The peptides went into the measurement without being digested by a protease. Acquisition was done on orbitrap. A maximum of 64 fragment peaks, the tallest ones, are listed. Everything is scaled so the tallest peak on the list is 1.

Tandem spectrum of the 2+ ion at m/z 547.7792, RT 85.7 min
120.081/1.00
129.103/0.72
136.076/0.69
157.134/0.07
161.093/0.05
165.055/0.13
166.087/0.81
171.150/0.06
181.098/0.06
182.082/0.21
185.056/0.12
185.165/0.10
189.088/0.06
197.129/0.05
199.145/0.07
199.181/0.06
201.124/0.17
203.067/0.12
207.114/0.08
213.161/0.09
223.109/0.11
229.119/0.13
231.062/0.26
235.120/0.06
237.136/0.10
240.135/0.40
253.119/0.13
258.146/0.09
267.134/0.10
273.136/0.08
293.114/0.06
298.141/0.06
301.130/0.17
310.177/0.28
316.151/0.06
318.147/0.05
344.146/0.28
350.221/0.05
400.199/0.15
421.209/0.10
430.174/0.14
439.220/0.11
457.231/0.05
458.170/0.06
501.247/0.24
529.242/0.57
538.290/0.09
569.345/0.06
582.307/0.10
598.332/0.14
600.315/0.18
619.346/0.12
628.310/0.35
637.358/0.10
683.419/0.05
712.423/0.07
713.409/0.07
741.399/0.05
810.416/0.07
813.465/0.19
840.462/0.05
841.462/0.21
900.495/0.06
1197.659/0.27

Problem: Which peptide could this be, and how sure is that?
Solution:
1. VEYHVISTF [99%]

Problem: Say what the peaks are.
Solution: 166.087 (y1) | 267.134 (y2) | 229.119 (b2) | 529.242 (b4) | 628.310 (b5) | 741.399 (b6) | 810.416 (b7-H2O) | 201.124 (a2) | 501.247 (a4) | 600.315 (a5) | 350.221 (internal HVI) | 400.199 (internal YHV) | 430.174 (internal EYH) | 120.081 (immonium F) | 136.076 (immonium Y)